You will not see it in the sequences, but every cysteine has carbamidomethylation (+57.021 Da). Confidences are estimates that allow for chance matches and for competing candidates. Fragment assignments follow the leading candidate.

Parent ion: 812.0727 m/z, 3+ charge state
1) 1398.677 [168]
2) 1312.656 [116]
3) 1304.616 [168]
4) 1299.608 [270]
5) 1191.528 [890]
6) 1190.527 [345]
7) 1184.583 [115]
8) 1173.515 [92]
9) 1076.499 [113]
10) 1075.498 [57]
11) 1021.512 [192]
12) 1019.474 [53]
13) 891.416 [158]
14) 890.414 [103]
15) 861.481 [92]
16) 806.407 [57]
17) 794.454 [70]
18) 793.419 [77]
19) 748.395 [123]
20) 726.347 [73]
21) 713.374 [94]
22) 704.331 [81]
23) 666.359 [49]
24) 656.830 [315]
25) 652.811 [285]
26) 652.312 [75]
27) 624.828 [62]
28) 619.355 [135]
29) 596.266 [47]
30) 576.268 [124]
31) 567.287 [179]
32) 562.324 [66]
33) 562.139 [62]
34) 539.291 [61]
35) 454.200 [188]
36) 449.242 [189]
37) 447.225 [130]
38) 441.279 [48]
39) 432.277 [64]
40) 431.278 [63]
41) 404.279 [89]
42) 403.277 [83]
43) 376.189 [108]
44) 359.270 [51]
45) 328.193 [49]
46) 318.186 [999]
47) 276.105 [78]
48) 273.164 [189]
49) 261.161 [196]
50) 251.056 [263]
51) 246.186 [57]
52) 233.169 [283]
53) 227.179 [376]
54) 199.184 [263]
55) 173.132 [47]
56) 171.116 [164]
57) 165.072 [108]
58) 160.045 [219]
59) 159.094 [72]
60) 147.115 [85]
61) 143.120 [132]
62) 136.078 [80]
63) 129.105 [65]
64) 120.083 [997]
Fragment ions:
y1-H2O 129.105
immonium Y 136.078
y1 147.115
immonium W 159.094
b2 276.105
y13-CH4SO++ 624.828
y13++ 656.830
y14++ 713.374
y15++ 806.407
y13 1312.656
Match: M[+15.9949]QGYDVLWLPGM[+15.9949]DHAGIATQAK
Estimated confidence: about even
Observed mass: 2433.196 Da

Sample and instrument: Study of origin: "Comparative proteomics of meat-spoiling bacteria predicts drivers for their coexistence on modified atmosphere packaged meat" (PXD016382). Conditions of this sample: material: bacterial cells; medium: meat simulation medium; time: exponential growth phase. Digest: trypsin. Instrument and fragmentation method: Q Exactive HF-X, HCD.